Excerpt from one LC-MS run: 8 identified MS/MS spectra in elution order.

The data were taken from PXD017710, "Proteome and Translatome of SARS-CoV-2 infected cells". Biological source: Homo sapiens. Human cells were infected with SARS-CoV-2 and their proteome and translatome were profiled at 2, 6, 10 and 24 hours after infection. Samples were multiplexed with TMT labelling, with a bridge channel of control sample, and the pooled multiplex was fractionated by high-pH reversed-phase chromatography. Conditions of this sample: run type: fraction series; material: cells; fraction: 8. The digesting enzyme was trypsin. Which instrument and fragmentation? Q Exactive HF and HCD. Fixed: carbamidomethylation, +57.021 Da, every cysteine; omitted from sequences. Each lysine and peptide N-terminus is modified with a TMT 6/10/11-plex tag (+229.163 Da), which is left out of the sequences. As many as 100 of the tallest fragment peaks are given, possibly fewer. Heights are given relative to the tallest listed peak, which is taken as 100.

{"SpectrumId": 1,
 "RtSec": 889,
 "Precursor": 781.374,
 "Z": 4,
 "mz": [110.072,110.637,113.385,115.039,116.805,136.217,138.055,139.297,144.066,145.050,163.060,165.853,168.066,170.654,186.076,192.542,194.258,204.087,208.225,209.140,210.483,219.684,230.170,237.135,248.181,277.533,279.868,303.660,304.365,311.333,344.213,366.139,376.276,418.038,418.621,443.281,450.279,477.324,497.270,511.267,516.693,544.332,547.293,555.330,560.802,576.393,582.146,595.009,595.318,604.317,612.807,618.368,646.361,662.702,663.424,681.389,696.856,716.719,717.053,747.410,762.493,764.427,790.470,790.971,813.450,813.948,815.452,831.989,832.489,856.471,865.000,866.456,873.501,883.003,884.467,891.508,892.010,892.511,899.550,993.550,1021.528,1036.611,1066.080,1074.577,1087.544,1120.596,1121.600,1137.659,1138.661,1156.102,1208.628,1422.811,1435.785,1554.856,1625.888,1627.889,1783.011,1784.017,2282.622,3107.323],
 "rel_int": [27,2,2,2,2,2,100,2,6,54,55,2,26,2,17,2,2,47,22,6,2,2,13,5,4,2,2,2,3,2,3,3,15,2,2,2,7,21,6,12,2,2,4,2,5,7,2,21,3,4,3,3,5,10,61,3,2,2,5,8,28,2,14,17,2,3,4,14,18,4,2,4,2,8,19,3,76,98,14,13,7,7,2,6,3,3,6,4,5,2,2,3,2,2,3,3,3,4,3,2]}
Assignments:
376.276 y1
477.324 y2
576.393 y3
663.424 y4
762.493 y5
899.550 y6
450.279 y6++
1036.611 y7
1137.659 y8
344.213 b1
443.281 b2
544.332 b3
681.389 b4
138.055 HexNAc fragment
144.066 HexNAc fragment
168.066 HexNAc-2H2O
186.076 HexNAc-H2O
204.087 HexNAc
366.139 HexHexNAc
595.009 Y1+++
662.702 Y2+++
716.719 Y3+++
790.470 Y0++
892.010 Y1++
993.550 Y2++
1074.577 Y3++
1783.011 Y1
209.140 HV-CO internal
237.135 HV internal
110.072 immonium H
230.170 cleaved tag
717.053 Y3+++ isotope
790.971 Y0++ isotope
892.511 Y1++ isotope
1138.661 y8 isotope
1784.017 Y1 isotope
Rank 1: N[+1540.5285]VTHHVSVTK via the M+2 peak, 90%
Modified residues: an N-glycan of composition HexNAc2Hex7 on N1
Elemental formula: C122[13C]8H216N20[15N]2O64
Source protein: SUN domain-containing protein 1 (SUN1, O94901)
Position in protein: 561-570
Neutral mass: 3121.467 Da (M+2 peak)
Order taken from the database: none

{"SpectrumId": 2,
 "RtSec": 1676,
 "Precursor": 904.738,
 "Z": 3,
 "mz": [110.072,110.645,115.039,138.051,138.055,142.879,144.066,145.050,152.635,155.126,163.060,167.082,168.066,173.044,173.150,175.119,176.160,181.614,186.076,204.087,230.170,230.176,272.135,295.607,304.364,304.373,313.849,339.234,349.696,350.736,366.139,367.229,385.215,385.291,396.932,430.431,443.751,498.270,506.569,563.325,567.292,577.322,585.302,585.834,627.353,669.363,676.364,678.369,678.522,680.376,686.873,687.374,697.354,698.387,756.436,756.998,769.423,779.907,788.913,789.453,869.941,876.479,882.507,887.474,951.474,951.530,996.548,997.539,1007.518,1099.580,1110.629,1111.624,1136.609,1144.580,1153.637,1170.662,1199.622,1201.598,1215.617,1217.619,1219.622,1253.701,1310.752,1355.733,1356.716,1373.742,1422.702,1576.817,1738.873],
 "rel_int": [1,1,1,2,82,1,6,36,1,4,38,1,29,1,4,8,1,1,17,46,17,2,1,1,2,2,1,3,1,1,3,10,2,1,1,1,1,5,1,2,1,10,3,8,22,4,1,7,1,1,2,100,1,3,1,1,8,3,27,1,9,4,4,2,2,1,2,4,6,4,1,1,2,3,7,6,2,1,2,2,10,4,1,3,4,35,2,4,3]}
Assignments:
175.119 y1
367.229 b1
498.270 b2
585.302 b3
698.387 b4
349.696 b4++
769.423 b5
385.215 b5++
882.507 b6
996.548 b7
272.135 y2-NH3
567.292 b3-H2O
680.376 b4-H2O
339.234 a1
138.055 HexNAc fragment
144.066 HexNAc fragment
168.066 HexNAc-2H2O
186.076 HexNAc-H2O
204.087 HexNAc
366.139 HexHexNAc
585.834 Y0++
687.374 Y1++
788.913 Y2++
869.941 Y3++
1170.662 Y0
1373.742 Y1
1576.817 Y2
1738.873 Y3
110.072 immonium H
230.170 cleaved tag
Rank 1: HMSLALN[+1540.5285]R via the M+1 peak, 90%
Modified residues: an N-glycan of composition HexNAc2Hex7 on N7
Elemental formula: C105[13C]4H184N17[15N]O58S
Source protein: Alpha-galactosidase A (GLA, P06280)
Position in protein: 186-193
Neutral mass: 2711.192 Da (M+1 peak)
Order taken from the database: none

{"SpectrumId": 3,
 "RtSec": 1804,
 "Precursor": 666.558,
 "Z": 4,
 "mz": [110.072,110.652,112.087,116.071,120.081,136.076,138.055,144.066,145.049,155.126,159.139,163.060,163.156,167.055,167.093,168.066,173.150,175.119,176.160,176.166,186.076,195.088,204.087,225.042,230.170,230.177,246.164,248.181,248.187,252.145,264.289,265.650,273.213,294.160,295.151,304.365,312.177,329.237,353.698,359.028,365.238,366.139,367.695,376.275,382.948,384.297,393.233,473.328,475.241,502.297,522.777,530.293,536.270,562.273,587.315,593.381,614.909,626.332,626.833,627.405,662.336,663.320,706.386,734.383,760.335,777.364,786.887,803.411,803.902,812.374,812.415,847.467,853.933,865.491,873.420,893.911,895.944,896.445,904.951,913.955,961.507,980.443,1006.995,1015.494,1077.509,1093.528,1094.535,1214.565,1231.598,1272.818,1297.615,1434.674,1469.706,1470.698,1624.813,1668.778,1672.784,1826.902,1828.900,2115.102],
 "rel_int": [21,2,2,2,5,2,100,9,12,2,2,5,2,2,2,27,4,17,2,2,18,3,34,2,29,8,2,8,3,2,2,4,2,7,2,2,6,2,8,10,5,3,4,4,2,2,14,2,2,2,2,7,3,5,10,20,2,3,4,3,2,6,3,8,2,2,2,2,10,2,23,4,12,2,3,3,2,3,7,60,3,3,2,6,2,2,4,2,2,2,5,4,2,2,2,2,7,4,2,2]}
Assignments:
175.119 y1
312.177 y2
475.241 y3
562.273 y4
663.320 y5
777.364 y6
1094.535 y9
1231.598 y10
393.233 b1
530.293 b2
265.650 b2++
587.315 b3
294.160 b3++
734.383 b4
367.695 b4++
847.467 b5
961.507 b6
295.151 y2-NH3
760.335 y6-NH3
873.420 y7-NH3
1077.509 y9-NH3
1214.565 y10-NH3
522.777 b7-H2O++
365.238 a1
502.297 a2
706.386 a4
138.055 HexNAc fragment
144.066 HexNAc fragment
168.066 HexNAc-2H2O
186.076 HexNAc-H2O
204.087 HexNAc
366.139 HexHexNAc
812.415 Y0++
913.955 Y1++
1015.494 Y2++
1826.902 Y1
167.093 HG-CO internal
195.088 HG internal
110.072 immonium H
112.087 immonium R-NH3
120.081 immonium F
136.076 immonium Y
230.170 cleaved tag
Rank 1: YHGFLNTSYHR carrying about 1038 Da of N-glycan of unsettled composition, taking the precursor as the M+1 isotope peak, 90%
Neutral mass: 2662.203 Da

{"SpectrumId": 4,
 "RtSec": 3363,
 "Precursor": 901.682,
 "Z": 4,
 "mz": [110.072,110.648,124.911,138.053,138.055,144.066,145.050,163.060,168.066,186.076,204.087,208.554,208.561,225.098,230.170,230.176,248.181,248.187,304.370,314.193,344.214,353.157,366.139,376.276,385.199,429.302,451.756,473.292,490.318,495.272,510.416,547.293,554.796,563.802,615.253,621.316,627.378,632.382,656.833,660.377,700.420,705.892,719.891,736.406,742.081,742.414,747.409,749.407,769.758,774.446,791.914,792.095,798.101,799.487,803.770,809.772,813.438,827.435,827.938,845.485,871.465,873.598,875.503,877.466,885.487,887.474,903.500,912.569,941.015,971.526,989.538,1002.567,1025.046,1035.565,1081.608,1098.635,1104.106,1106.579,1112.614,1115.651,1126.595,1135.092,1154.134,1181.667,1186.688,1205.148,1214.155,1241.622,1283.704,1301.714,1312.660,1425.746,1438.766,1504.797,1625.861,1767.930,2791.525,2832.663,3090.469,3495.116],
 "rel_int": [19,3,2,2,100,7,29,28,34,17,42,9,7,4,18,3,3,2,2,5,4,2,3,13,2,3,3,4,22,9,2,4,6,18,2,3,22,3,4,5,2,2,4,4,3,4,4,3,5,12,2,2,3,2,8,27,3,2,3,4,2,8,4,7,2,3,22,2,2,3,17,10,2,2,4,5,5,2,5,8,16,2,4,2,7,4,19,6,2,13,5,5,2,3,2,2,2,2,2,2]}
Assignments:
376.276 y1
490.318 y2
627.378 y3
314.193 y3++
774.446 y4
845.485 y5
451.756 y6++
989.538 y7
495.272 y7++
1126.595 y8
563.802 y8++
1241.622 y9
621.316 y9++
1312.660 y10
656.833 y10++
1425.746 y11
1767.930 y15
941.015 y16++
344.214 b1
700.420 b5
799.487 b6
912.569 b7
1098.635 b9
473.292 y2-NH3
971.526 y7-H2O
554.796 y8-H2O++
1081.608 b9-NH3
429.302 a2
138.055 HexNAc fragment
144.066 HexNAc fragment
168.066 HexNAc-2H2O
186.076 HexNAc-H2O
204.087 HexNAc
366.139 HexHexNAc
742.081 Y0+++
809.772 Y1+++
877.466 Y2+++
1112.614 Y0++
1214.155 Y1++
225.098 HS internal
353.157 HSGA internal
110.072 immonium H
230.170 cleaved tag
742.414 Y0+++ isotope
Rank 1: N[+1378.4757]ISGVVLADHSGAFHNK via the M+1 peak, 90%
Modified residues: an N-glycan of composition HexNAc2Hex6 on N1
Elemental formula: C145[13C]8H246N28[15N]2O68
Source protein: Nicastrin (NCSTN, Q92542)
Position in protein: 435-451
Neutral mass: 3602.699 Da (M+1 peak)
Order taken from the database: S3-V5

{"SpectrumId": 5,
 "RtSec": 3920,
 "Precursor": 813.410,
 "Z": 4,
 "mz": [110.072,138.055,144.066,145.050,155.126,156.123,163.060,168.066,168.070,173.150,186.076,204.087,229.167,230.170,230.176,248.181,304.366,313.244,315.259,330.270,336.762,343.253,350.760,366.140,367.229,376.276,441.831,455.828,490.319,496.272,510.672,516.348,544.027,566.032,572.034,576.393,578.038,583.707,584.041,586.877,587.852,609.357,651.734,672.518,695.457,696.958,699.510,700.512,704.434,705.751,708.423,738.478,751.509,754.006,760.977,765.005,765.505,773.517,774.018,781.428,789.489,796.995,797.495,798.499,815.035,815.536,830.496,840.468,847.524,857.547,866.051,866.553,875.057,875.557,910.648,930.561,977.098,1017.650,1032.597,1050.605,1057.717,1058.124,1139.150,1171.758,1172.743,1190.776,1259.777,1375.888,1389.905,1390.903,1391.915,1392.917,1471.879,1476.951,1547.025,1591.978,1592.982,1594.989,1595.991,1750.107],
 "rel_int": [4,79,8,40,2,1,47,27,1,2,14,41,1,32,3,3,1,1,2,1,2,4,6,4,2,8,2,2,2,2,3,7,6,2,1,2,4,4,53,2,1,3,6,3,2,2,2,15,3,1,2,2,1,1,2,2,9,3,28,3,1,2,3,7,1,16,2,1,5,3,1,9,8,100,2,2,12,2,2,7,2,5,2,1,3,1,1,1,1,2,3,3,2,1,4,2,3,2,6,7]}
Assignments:
376.276 y1
490.319 y2
847.524 y5
343.253 b1
700.512 b2
350.760 b2++
910.648 b4
455.828 b4++
1057.717 b5
1171.758 b6
367.229 y4-NH3++
830.496 y5-NH3
315.259 a1
672.518 a2
138.055 HexNAc fragment
144.066 HexNAc fragment
168.066 HexNAc-2H2O
186.076 HexNAc-H2O
204.087 HexNAc
366.140 HexHexNAc
516.348 Y0+++
584.041 Y1+++
651.734 Y2+++
705.751 Y3+++
774.018 Y0++
875.557 Y1++
977.098 Y2++
1058.124 Y3++
1139.150 Y4++
1547.025 Y0
1750.107 Y1
230.170 cleaved tag
Rank 1: LKPLFN[+1702.5813]K via the M+1 peak, 90%
Modified residues: an N-glycan of composition HexNAc2Hex8 on N6
Elemental formula: C130[13C]12H236N15[15N]3O65
Source protein: Cation-dependent mannose-6-phosphate receptor (M6PR, P20645)
Position in protein: 52-58
Neutral mass: 3249.611 Da (M+1 peak)
Order taken from the database: P3-L4

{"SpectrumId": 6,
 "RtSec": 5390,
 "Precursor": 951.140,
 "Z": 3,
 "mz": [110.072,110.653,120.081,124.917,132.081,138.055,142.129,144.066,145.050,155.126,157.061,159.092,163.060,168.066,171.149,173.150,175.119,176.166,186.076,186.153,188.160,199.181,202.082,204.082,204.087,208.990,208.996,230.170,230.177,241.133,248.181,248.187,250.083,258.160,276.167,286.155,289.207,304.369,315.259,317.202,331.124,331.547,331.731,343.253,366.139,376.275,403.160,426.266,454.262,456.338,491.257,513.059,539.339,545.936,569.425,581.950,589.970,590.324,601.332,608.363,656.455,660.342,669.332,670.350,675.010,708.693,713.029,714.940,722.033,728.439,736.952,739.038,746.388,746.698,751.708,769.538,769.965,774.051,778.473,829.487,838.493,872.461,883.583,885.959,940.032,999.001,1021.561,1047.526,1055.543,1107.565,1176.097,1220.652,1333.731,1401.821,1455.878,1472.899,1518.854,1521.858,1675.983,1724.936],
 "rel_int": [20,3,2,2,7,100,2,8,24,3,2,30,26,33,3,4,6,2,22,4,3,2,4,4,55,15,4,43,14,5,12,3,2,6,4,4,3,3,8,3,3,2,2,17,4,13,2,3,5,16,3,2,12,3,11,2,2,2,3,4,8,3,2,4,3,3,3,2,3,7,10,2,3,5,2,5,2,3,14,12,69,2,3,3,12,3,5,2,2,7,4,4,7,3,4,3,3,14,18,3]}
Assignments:
175.119 y1
276.167 y2
491.257 y4
590.324 y5
343.253 b1
456.338 b2
569.425 b3
656.455 b4
769.538 b5
883.583 b6
315.259 a1
138.055 HexNAc fragment
144.066 HexNAc fragment
168.066 HexNAc-2H2O
186.076 HexNAc-H2O
204.087 HexNAc
366.139 HexHexNAc
736.952 Y0++
838.493 Y1++
940.032 Y2++
1472.899 Y0
1675.983 Y1
230.170 cleaved tag
Rank 1: LLLSINVTNTR with an N-glycan of about 1379 Da, composition not settled, 90%
Neutral mass: 2850.398 Da

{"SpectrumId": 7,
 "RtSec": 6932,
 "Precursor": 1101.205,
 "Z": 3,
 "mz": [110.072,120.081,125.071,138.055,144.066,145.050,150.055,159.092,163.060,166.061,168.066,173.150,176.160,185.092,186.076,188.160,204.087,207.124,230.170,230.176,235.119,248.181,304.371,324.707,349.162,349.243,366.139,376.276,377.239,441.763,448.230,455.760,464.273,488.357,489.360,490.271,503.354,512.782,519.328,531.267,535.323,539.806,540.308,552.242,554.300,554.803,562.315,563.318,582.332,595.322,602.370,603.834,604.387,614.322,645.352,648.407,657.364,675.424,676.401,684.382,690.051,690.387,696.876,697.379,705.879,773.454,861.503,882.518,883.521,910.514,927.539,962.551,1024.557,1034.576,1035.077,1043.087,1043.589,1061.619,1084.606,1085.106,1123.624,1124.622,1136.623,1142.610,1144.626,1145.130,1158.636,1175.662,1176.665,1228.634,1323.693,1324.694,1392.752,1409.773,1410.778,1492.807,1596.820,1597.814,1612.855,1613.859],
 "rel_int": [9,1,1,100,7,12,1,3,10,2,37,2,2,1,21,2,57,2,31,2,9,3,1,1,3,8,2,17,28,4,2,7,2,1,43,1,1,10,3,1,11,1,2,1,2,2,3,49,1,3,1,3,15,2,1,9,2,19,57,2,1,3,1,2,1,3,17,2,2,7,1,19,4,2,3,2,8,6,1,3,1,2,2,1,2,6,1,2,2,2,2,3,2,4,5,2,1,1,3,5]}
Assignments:
376.276 y1
489.360 y2
604.387 y3
675.424 y4
861.503 y5
962.551 y6
1061.619 y7
1175.662 y8
1409.773 y10
377.239 b1
563.318 b2
676.401 b3
773.454 b4
910.514 b5
455.760 b5++
1024.557 b6
512.782 b6++
1123.624 b7
562.315 b7++
705.879 b9++
1596.820 b11
1158.636 y8-NH3
603.834 b8-H2O++
1392.752 b9-H2O
696.876 b9-H2O++
349.243 a1
535.323 a2
648.407 a3
882.518 a5
138.055 HexNAc fragment
144.066 HexNAc fragment
168.066 HexNAc-2H2O
186.076 HexNAc-H2O
204.087 HexNAc
366.139 HexHexNAc
1043.087 Y0++
1144.626 Y1++
207.124 PH-CO internal
235.119 PH internal
349.162 PHN internal
448.230 PHNV internal
110.072 immonium H
120.081 immonium F
159.092 immonium W
230.170 cleaved tag
883.521 a5 isotope
1124.622 b7 isotope
1145.130 Y1++ isotope
1176.665 y8 isotope
1410.778 y10 isotope
1597.814 b11 isotope
Rank 1: FWLPHN[+1216.4229]VTWADLK, 90%
Modified residues: an N-glycan of composition HexNAc2Hex5 on N6
Elemental formula: C142[13C]8H227N23[15N]2O57
Source protein: Ceramide synthase 6 (CERS6, Q6ZMG9)
Position in protein: 13-25
Neutral mass: 3300.593 Da
Order taken from the database: none

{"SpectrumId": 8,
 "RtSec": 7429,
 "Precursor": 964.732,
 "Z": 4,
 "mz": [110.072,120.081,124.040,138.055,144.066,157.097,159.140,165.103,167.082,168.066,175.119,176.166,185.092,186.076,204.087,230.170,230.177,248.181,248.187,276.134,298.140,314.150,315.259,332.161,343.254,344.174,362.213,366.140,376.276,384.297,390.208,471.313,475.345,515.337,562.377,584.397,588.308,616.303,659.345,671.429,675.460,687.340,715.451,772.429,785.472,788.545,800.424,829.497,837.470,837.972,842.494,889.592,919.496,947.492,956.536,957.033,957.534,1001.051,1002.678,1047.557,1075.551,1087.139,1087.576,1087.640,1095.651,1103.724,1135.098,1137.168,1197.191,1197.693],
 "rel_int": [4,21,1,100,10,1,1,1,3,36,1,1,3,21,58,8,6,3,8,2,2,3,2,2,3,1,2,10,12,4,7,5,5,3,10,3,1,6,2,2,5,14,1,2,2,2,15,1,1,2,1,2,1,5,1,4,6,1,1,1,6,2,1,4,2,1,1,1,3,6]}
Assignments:
376.276 y1
475.345 y2
562.377 y3
675.460 y4
788.545 y5
889.592 y6
1002.678 y7
1103.724 y8
343.254 b1
471.313 b2
584.397 b3
671.429 b4
785.472 b5
842.494 b6
956.536 b7
1087.576 b8
315.259 a1
138.055 HexNAc fragment
144.066 HexNAc fragment
168.066 HexNAc-2H2O
186.076 HexNAc-H2O
204.087 HexNAc
366.140 HexHexNAc
1095.651 Y0++
1197.191 Y1++
230.170 cleaved tag
957.534 b7 isotope
1197.693 Y1++ isotope
Rank 1: LQLSNGN[+1663.6082]MTLTLLSVK via the M+2 peak, 90%
Modified residues: an N-glycan of composition HexNAc5Hex4 on N7
Elemental formula: C155[13C]8H279N27[15N]2O73S
Source protein: Cell adhesion molecule CEACAM6 (CEACAM6, P40199)
Position in protein: 191-206
Neutral mass: 3854.899 Da (M+2 peak)
Order taken from the database: none